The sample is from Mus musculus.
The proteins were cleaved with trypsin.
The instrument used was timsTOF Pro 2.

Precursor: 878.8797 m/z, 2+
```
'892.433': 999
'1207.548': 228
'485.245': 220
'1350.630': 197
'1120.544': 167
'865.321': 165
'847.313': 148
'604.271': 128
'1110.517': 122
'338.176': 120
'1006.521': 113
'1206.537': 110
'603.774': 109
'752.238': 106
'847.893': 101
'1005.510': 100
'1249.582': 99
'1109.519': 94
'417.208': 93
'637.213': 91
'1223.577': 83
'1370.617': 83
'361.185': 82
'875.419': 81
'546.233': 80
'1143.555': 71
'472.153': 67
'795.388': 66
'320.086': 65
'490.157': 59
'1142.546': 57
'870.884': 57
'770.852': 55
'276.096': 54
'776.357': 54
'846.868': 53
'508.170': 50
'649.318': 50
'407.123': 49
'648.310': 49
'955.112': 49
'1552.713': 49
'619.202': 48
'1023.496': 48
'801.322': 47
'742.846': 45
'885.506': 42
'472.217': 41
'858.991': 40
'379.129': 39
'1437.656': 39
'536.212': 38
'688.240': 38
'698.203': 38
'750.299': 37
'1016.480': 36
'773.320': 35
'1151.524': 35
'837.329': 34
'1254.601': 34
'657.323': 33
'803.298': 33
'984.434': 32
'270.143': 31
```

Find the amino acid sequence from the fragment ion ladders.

For the precursor at m/z 878.8797 in charge state 2+, the neutral mass is 1755.745 Da.

Reading from the C-terminal end, the y series starts at water plus a proton (19.018):
y2 338.176: +319.158 = a gap consistent with R + Y
y3 485.245: +147.069 = F
y4 648.310: +163.065 = Y
y5 795.388: +147.078 = F
y6 892.433: +97.045 = P
y7 1005.510: +113.077 = L/I
y8 1120.544: +115.034 = D
y9 1249.582: +129.038 = E
y10 1350.630: +101.048 = T
y11 1437.656: +87.026 = S
Step from the last y ion to MH+: 319.10 = residues not identified by this step

b ladder from the N-terminus, baseline proton = 1.007:
b(n) 320.086: +319.079 = residues not identified by this step
b(n) 407.123: +87.037 = S
b(n) 508.170: +101.047 = T
b(n) 637.213: +129.043 = E
b(n) 752.238: +115.025 = D
b(n) 865.321: +113.083 = L/I

Reading, N- to C-terminus: [319.079 Da]STEDLPFYF[319.158 Da] (unresolved stretches are given as masses). L stands for leucine or isoleucine, which have the same mass.

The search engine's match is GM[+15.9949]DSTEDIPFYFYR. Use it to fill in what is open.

- GM[+15.9949]D: calculated 319.084, observed 319.079
- YR: calculated 319.164, observed 319.158
The whole peptide comes to 1755.745 Da, against 1755.745 measured.

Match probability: 0.99
Fragment annotation: 320.086 is b3, 338.176 is y2, 379.129 is a4, 407.123 is b4, 485.245 is y3, 490.157 is b5-H2O, 508.170 is b5, 619.202 is b6-H2O, 637.213 is b6, 648.310 is y4, 688.240 is b7-CH4SO, 752.238 is b7, 795.388 is y5, 801.322 is b8-CH4SO, 837.329 is a8, 847.313 is b8-H2O, 865.321 is b8, 875.419 is y6-NH3, 892.433 is y6, 1005.510 is y7, 1006.521 is y7+i, 1120.544 is y8, 1249.582 is y9, 1350.630 is y10, 1437.656 is y11, 1552.713 is y12